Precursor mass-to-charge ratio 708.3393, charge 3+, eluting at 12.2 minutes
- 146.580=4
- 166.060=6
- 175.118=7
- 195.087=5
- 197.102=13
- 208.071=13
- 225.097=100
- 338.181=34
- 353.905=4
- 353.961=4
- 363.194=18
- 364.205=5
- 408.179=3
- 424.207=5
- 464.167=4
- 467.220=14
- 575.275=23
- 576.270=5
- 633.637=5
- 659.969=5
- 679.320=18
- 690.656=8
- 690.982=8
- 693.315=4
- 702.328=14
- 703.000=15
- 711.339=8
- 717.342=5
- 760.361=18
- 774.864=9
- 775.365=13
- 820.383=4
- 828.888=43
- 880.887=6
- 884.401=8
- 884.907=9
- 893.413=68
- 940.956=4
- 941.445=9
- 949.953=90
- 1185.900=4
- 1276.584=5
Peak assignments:
b2: 225.10
y17^2+: 949.95
y16^2+: 893.41
y15^2+: 828.89
b3: 338.18
y5: 575.28
y3: 363.19
y18^3+: 679.32
y14^2+: 760.36
precursor-18^3+: 702.33
b4: 467.22
b14^2+ isotope: 775.37
a2: 197.10
y17-17^2+: 941.45
y16-18^2+ isotope: 884.91
b14^2+: 774.86
y16-18^2+: 884.40
y1: 175.12
y12: 1276.58
b7^2+: 424.21
y17^3+: 633.64
y15-17^2+: 820.38
y17-18^2+: 940.96
Ranked matches:
1. SHLEHSRPFGNSAQPDSTR (fairly confident)
Calculated mass: 2121.9940 Da; Error: +1.0 ppm; Backbone bonds with an ion: 9 of 18; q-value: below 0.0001; Protein: 26S proteasome non-ATPase regulatory subunit 2 (rpn-1, Q9GZH5); Protein positions: 337-355; Organism: Caenorhabditis elegans; Neutral mass: 2121.996 Da

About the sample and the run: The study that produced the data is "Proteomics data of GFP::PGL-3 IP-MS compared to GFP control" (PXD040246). The origin of the sample is Caenorhabditis elegans. The sample: material: embryos; treatment: heat stress (26 °C); extract: GFP-Trap immunoprecipitation. Digest: trypsin. Fragmentation by HCD; spectra measured on Orbitrap Exploris 480.